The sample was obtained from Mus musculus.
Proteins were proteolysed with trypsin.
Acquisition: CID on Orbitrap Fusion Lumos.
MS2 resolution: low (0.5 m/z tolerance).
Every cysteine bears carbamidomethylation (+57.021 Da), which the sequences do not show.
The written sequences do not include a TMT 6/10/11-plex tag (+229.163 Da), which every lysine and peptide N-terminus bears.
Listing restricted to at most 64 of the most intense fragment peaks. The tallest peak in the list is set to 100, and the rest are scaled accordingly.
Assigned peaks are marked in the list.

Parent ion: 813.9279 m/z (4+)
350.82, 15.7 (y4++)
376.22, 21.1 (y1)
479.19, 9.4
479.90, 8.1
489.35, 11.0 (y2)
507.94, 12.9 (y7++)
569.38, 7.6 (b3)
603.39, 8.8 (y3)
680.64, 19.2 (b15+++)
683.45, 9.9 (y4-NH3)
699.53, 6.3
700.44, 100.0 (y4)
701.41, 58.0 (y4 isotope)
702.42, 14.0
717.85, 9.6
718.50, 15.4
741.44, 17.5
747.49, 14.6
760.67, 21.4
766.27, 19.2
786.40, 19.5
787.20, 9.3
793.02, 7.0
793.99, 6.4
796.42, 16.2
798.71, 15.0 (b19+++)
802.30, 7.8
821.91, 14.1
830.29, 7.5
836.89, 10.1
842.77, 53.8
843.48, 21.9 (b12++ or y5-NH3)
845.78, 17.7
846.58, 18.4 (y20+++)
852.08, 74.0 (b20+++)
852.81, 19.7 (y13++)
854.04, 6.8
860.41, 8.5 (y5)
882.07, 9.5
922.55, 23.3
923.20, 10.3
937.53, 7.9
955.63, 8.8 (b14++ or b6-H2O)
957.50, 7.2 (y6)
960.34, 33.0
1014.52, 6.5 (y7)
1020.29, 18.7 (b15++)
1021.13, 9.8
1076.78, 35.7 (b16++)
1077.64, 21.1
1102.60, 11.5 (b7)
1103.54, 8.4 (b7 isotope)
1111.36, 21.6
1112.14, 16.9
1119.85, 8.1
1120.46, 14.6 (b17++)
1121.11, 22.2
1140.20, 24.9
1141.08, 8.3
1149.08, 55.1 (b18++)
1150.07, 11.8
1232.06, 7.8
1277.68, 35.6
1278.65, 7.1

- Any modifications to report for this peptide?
  No, there is none to report.

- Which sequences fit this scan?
  IIIFEQENFQGHSHELSGPCPNLK, firm, 99%